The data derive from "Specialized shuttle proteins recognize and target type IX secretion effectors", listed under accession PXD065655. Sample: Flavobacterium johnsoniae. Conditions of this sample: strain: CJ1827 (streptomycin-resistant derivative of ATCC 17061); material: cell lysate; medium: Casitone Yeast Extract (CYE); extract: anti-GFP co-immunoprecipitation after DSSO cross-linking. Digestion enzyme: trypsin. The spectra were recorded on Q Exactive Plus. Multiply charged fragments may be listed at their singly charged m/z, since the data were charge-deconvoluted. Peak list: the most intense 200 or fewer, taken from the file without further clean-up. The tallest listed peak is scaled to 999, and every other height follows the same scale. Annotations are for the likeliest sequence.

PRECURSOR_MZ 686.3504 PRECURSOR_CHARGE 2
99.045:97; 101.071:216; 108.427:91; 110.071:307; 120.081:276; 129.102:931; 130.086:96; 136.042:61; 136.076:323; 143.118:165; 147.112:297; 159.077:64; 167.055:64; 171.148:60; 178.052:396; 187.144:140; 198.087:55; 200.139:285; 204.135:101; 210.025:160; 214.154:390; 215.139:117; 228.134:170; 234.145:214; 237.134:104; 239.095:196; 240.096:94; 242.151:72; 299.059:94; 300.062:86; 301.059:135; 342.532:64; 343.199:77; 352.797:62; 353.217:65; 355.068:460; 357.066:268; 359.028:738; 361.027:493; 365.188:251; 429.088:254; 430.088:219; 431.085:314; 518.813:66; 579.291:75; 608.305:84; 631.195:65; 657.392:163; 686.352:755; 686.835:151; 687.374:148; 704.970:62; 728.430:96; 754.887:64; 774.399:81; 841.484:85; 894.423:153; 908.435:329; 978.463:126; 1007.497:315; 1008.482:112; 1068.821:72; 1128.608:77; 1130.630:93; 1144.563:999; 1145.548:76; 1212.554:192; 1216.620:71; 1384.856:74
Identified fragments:
147.112 y1
234.145 y2
908.435 y8
1144.563 y10
608.305 y11²⁺
228.134 b2
365.188 b3
579.291 b5
894.423 b8
1007.497 b9
130.086 y1-NH3
129.102 a1
200.139 a2
686.352 parent²⁺
110.071 immonium H
Peptide call: [Carbamidomethyl]-VAHVDVSEIMSK
Chance of being right: 85%
Runners-up: another sequence or form - 15%
Formula: C58H98N16O20S
Intensity explained: 38%
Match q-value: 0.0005
Precursor neutral mass: 1370.686 Da
Residues whose order the peaks leave open: V6-E8